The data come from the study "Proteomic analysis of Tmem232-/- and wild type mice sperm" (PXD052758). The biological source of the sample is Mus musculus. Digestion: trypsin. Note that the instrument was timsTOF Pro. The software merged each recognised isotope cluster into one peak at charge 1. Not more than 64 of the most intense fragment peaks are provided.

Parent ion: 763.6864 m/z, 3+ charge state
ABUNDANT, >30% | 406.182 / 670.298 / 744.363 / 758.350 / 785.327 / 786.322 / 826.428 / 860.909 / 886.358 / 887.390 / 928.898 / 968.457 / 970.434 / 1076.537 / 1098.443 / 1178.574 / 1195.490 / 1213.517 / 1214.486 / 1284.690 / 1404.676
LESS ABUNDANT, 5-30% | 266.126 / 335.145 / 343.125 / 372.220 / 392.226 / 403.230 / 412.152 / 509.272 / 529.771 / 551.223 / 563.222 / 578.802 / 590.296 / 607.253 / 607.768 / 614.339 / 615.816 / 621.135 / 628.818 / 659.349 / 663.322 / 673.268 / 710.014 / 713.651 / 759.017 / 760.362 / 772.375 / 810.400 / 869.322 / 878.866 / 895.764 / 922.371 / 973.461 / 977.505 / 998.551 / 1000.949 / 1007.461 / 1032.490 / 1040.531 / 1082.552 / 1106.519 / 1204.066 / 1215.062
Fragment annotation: y2 335.145 | y3 406.182 | y5 670.298 | y6 785.327 | y7 886.358 | y10 1213.517 | y10^2 607.253 | b9 1076.537 | b15^2 860.909 | y9-H2O 1098.443 | y10-H2O 1195.490 | b7-H2O 810.400 | b9-H2O^2 529.771 | b11-H2O^2 628.818
Proposed sequence: YILAHTEFTPTETDTYAC(cam)R
Probability: 0.90
Modifications: carbamidomethylation on C18; Formula: C101H149N25O34S; Error: -2.0 ppm; Protein match: Beta-2-microglobulin (B2m, P01887); Organism: Mus musculus; Neutral mass: 2288.037 Da; Stretches of unproven order: Y1-T9, P10-E12, C18-R19